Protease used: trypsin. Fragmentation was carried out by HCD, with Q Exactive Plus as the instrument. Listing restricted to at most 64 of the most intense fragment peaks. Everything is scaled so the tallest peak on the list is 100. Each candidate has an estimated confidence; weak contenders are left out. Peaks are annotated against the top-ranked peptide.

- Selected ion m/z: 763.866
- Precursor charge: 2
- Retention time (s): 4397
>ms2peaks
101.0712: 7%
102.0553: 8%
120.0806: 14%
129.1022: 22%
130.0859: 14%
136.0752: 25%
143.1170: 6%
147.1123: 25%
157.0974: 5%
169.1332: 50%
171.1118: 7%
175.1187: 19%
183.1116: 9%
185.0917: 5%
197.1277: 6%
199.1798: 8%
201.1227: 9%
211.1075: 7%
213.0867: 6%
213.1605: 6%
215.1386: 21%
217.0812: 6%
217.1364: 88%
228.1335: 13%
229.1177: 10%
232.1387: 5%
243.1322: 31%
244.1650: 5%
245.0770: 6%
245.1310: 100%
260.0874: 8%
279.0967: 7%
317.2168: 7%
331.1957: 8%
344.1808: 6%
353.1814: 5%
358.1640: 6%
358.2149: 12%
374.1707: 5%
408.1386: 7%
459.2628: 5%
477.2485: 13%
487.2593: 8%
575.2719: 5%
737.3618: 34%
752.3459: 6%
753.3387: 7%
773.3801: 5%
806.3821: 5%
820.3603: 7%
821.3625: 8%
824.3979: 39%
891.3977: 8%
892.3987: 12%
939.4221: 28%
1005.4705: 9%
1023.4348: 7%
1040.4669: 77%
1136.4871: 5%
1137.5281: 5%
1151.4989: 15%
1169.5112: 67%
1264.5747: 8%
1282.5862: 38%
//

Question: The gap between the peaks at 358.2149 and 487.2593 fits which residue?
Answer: That is a gap of 129.0444, so it matches glutamate (E) (residue mass 129.0426).

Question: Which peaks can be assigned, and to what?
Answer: 102.0553 (imm E), 129.1022 (y1-H2O), 130.0859 (y1-NH3), 136.0752 (imm Y), 143.1170 (GI-CO internal), 147.1123 (y1), 157.0974 (SP-CO internal), 171.1118 (GI internal), 185.0917 (SP internal), 215.1386 (IE-CO internal), 217.0812 (TD internal), 217.1364 (a2), 243.1322 (IE internal), 245.1310 (b2), 317.2168 (y3), 344.1808 (IET internal), 358.2149 (b3), 374.1707 (MIE internal), 459.2628 (a4), 477.2485 (y4), 487.2593 (b4), 737.3618 (y6), 806.3821 (y7-H2O), 824.3979 (y7), 939.4221 (y8), 1023.4348 (y9-NH3), 1040.4669 (y9), 1151.4989 (y10-H2O), 1169.5112 (y10), 1264.5747 (y11-H2O), 1282.5862 (y11)

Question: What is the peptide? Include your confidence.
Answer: LMIETDSPYC(+57.02)GIK [near certain]

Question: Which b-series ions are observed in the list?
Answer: b2, b3 and b4.

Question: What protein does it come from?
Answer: TatD related DNase (AXG93_3457s1270, A0A176VZH3), residues 230 to 242; number of other genes with the same peptide: 1.

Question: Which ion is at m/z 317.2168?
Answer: The ion y3 gives the peak at m/z 317.2168; it corresponds to the last 3 residues (GIK), charge 1+.